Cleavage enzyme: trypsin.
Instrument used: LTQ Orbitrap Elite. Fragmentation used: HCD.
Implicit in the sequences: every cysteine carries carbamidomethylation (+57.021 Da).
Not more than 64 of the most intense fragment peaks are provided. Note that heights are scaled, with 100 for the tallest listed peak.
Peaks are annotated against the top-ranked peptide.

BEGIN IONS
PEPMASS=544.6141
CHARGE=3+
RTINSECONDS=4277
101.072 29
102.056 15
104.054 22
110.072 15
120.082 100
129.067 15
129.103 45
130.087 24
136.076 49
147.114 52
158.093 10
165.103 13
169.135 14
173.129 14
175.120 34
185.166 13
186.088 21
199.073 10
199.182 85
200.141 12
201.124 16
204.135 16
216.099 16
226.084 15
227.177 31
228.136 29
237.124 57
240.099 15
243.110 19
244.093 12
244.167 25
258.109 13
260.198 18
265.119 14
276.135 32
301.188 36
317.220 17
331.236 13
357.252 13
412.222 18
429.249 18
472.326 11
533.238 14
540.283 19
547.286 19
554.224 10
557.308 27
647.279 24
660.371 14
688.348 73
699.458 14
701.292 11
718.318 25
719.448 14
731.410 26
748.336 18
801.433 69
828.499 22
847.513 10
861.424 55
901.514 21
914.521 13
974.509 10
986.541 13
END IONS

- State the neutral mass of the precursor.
  1630.820 Da; that is (m/z − 1.00728) times 3.

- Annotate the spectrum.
  101.072 imm Q; 102.056 imm E; 104.054 imm M; 120.082 imm F; 129.103 y1-H2O; 130.087 y1-NH3; 147.114 y1; 244.167 y2; 276.135 b2; 301.188 y3; 412.222 y4-NH3; 429.249 y4; 533.238 b4; 540.283 y5-NH3; 557.308 y5; 647.279 b5; 688.348 y6; 701.292 b6-NH3; 718.318 b6; 801.433 y7; 914.521 y8

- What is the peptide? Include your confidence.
  FQEQNALLMQQGPK
Confidence in the match: near certain, 99%
Apparently also in the isolation window: GQGLALSLGDR (2+, m/z 543.80): 175.120 y1; 186.088 b2; 243.110 b3; 547.286 y5; 660.371 y6; 731.410 y7; 901.514 y9